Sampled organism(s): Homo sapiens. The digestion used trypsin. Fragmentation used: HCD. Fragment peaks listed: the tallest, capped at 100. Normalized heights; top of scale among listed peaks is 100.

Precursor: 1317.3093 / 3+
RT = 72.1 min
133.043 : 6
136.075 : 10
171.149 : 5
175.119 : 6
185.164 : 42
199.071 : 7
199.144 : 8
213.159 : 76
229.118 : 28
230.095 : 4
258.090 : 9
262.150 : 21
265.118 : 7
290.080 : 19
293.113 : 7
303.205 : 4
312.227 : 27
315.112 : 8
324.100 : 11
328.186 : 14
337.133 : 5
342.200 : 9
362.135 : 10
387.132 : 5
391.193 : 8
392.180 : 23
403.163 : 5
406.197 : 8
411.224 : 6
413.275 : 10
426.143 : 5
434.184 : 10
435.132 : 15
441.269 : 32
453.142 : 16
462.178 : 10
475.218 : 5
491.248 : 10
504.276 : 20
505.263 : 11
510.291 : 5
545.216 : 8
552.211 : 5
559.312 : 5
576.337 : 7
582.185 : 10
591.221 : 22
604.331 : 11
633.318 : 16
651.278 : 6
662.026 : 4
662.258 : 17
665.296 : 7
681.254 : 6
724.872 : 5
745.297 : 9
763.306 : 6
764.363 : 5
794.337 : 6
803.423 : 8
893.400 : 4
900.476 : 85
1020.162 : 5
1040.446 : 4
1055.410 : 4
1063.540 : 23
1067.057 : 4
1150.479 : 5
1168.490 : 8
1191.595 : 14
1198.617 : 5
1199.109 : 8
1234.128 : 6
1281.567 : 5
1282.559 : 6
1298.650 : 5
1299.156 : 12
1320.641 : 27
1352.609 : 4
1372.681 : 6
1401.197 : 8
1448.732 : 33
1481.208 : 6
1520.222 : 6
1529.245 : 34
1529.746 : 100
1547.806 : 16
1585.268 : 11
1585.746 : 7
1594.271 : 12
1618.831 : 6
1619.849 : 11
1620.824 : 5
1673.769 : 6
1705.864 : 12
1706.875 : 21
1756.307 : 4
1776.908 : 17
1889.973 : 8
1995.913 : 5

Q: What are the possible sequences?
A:
  IVVEYC(cam)EPC(cam)GFEATYLELASAVKEQYPGIEIESR	99%

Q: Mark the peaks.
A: immonium C(cam) = 133.043, immonium Y = 136.075, internal VV-CO = 171.149, y(1) = 175.119, a(2) = 185.164, internal VV = 199.144, b(2) = 213.159, internal VE = 229.118, internal PC(cam)-CO = 230.095, internal PC(cam) = 258.090, y(2) = 262.150, internal TY = 265.118, internal C(cam)E = 290.080, internal EY = 293.113, b(3) = 312.227, internal PC(cam)G = 315.112, internal YC(cam) = 324.100, internal VVE = 328.186, internal C(cam)EP = 387.132, y(3) = 391.193, internal VEY = 392.180, internal YLE = 406.197, a(4) = 413.275, internal EYC(cam)-H2O = 435.132, b(4) = 441.269, internal EYC(cam) = 453.142, internal PC(cam)GF = 462.178, internal VVEY = 491.248, y(4) = 504.276, internal PGIEI = 510.291, internal VEYC(cam) = 552.211, a(5) = 576.337, internal EYC(cam)E = 582.185, internal PC(cam)GFE = 591.221, b(5) = 604.331, y(5) = 633.318, internal PC(cam)GFEA = 662.258, y(12)++ = 724.872, b(6) = 764.363, y(7) = 803.423, b(7) = 893.400, y(8) = 900.476, y(9) = 1063.540, b(9) = 1150.479, y(10) = 1191.595, y(21)++ = 1198.617, y(21)++ 13C = 1199.109, y(22)++ = 1234.128, y(23)++ = 1298.650, y(23)++ 13C = 1299.156, y(11) = 1320.641, y(12) = 1448.732, y(27)++ = 1529.245, y(27)++ 13C = 1529.746, y(13) = 1547.806, y(14) = 1618.831, y(29)++ = 1673.769, y(15) = 1705.864, y(15) 13C = 1706.875, y(16) = 1776.908

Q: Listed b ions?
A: b2, b3, b4, b5, b6, b7 and b9.